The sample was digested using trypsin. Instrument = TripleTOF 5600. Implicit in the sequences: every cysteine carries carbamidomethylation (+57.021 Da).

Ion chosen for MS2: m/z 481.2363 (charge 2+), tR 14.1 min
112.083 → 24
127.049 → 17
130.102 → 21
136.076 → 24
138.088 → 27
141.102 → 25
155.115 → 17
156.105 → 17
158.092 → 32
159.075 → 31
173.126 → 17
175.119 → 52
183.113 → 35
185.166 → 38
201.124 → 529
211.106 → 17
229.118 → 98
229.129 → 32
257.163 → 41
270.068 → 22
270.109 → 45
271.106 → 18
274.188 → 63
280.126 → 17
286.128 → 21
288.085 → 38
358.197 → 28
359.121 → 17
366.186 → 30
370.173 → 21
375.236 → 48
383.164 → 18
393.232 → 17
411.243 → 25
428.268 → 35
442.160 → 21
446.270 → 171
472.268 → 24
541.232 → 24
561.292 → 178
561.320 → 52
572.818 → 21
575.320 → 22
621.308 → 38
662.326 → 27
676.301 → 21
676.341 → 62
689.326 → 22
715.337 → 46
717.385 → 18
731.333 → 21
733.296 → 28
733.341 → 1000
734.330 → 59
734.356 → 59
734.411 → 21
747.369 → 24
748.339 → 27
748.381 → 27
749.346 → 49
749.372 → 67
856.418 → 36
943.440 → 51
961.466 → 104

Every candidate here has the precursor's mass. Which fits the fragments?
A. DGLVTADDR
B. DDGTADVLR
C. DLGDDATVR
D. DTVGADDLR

C

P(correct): 90%
Peak annotations: 733.341 [y7]; 201.124 [a2]; 561.292 [y5]; 446.270 [y4]; 961.466 [p]; 229.118 [b2]; 274.188 [y2]; 676.341 [y6]; 734.356 [y7 13C]; 175.119 [y1]; 375.236 [y3]; 715.337 [y7-18]; 257.163 [y2-17]; 288.085 [int GDD]; 428.268 [y4-18]; 158.092 [y1-17]; 383.164 [b4-18]; 359.121 [int GDDA]; 211.106 [b2-18]